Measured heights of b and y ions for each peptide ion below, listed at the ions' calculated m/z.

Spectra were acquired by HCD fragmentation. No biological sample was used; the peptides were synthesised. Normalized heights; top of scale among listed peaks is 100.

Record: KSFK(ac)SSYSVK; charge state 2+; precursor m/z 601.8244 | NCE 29
{147.113, 41} <y1>;
{216.134, 9} <b2>;
{246.181, 14} <y2>;
{333.213, 13} <y3>;
{363.203, 3} <b3>;
{420.727, 1} <y7++>;
{479.237, 4} <b8++>;
{494.261, 10} <y8++>;
{496.277, 5} <y4>;
{528.772, 2} <b9++>;
{533.308, 9} <b4>;
{537.777, 4} <y9++>;
{583.309, 9} <y5>;
{620.340, 4} <b5>;
{670.341, 35} <y6>;
{707.372, 5} <b6>;
{840.446, 23} <y7>;
{870.436, 9} <b7>;
{957.468, 25} <b8>;
{987.515, 42} <y8>;
{1056.536, 28} <b9>;
{1074.547, 100} <y9>

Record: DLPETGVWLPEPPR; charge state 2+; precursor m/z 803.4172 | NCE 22
{229.118, 2} <b2>;
{369.224, 11} <y3>;
{455.214, 2} <b4>;
{556.261, 3} <b5>;
{595.320, 32} <y5>;
{613.283, 2} <b6>;
{689.362, 100} <y12++>;
{708.404, 11} <y6>;
{712.351, 9} <b7>;
{894.483, 20} <y7>;
{898.430, 7} <b8>;
{993.552, 5} <y8>;
{1011.515, 15} <b9>;
{1050.573, 9} <y9>;
{1151.621, 6} <y10>;
{1237.610, 3} <b11>;
{1280.663, 1} <y11>;
{1377.716, 4} <y12>

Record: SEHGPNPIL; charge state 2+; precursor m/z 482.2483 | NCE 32
{132.102, 6} <y1>;
{245.186, 1} <y2>;
{311.633, 4} <b6++>;
{342.239, 2} <y3>;
{354.141, 6} <b3>;
{360.159, 60} <b7++>;
{411.162, 5} <b4>;
{416.701, 2} <b8++>;
{508.215, 2} <b5>;
{622.258, 100} <b6>;
{719.311, 6} <b7>;
{832.395, 5} <b8>

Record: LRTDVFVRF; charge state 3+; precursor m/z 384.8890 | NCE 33
{166.086, 15} <y1>;
{243.637, 3} <b4++>;
{270.192, 6} <b2>;
{322.187, 13} <y2>;
{371.240, 3} <b3>;
{421.256, 58} <y3>;
{442.237, 2} <y7++>;
{486.267, 100} <b4>;
{568.324, 41} <y4>;
{585.336, 18} <b5>;
{667.393, 2} <y5>

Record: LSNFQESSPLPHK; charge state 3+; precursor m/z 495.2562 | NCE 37
{147.113, 8} <y1>;
{201.123, 15} <b2>;
{284.172, 19} <y2>;
{296.184, 5} <y5++>;
{315.166, 7} <b3>;
{339.700, 1} <y6++>;
{381.224, 100} <y3>;
{462.235, 7} <b4>;
{494.309, 6} <y4>;
{590.293, 3} <b5>;
{591.361, 26} <y5>;
{678.393, 10} <y6>;
{765.425, 15} <y7>;
{894.468, 14} <y8>;
{1022.527, 4} <y9>;
{1169.595, 2} <y10>

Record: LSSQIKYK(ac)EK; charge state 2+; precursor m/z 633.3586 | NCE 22
{147.113, 19} <y1>;
{201.123, 12} <b2>;
{276.155, 14} <y2>;
{416.214, 17} <b4>;
{446.261, 6} <y3>;
{489.785, 10} <y7++>;
{529.298, 19} <b5>;
{533.301, 100} <y8++>;
{576.817, 56} <y9++>;
{609.324, 29} <y4>;
{737.419, 38} <y5>;
{820.456, 4} <b7>;
{850.503, 24} <y6>;
{978.562, 5} <y7>;
{990.562, 9} <b8>;
{1065.594, 15} <y8>;
{1119.604, 23} <b9>

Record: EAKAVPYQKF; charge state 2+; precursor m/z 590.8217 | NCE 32
{166.086, 12} <y1>;
{201.087, 2} <b2>;
{294.181, 45} <y2>;
{298.674, 3} <b6++>;
{329.182, 9} <b3>;
{400.219, 34} <b4>;
{422.240, 13} <y3>;
{490.782, 12} <y8++>;
{499.287, 46} <b5>;
{508.282, 6} <b9++>;
{526.300, 5} <y9++>;
{585.303, 5} <y4>;
{596.340, 5} <b6>;
{682.356, 100} <y5>;
{759.404, 14} <b7>;
{781.424, 21} <y6>;
{852.461, 20} <y7>;
{887.462, 14} <b8>;
{980.556, 7} <y8>

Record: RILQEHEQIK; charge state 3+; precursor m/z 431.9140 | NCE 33
{147.113, 100} <y1>;
{260.197, 13} <y2>;
{270.192, 31} <b2>;
{327.682, 16} <y5++>;
{383.277, 43} <b3>;
{388.255, 8} <y3>;
{389.222, 64} <b6++>;
{453.743, 79} <b7++>;
{511.335, 42} <b4>;
{517.298, 17} <y4>;
{517.773, 69} <b8++>;
{640.378, 68} <b5>;
{654.357, 19} <y5>;
{777.437, 14} <b6>;
{906.479, 19} <b7>

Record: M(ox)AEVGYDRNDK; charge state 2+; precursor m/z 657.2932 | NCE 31
{147.113, 8} <y1>;
{219.080, 70} <b2>;
{262.140, 3} <y2>;
{348.122, 64} <b3>;
{376.183, 2} <y3>;
{434.201, 4} <y7++>;
{447.191, 11} <b4>;
{483.736, 12} <y8++>;
{504.212, 2} <b5>;
{532.284, 17} <y4>;
{548.257, 14} <y9++>;
{583.775, 7} <y10++>;
{647.311, 12} <y5>;
{782.303, 2} <b7>;
{810.374, 15} <y6>;
{867.396, 100} <y7>;
{966.464, 60} <y8>;
{1052.447, 2} <b9>;
{1095.506, 33} <y9>;
{1166.544, 9} <y10>;
{1167.474, 8} <b10>

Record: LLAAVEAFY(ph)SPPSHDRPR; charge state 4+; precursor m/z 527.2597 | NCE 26
{227.175, 40} <b2>;
{298.213, 8} <b3>;
{321.170, 9} <y8+++>;
{369.250, 15} <b4>;
{428.273, 4} <y3>;
{431.191, 4} <y10+++>;
{432.725, 16} <y7++>;
{468.318, 10} <b5>;
{480.214, 91} <y11+++>;
{481.252, 82} <y8++>;
{503.893, 40} <y12+++>;
{524.768, 78} <y9++>;
{579.930, 20} <y14+++>;
{597.361, 10} <b6>;
{603.609, 3} <y15+++>;
{627.288, 5} <y16+++>;
{646.283, 100} <y10++>;
{668.398, 12} <b7>;
{719.817, 58} <y11++>;
{755.335, 74} <y12++>;
{819.857, 68} <y13++>;
{869.391, 15} <y14++>;
{904.909, 4} <y15++>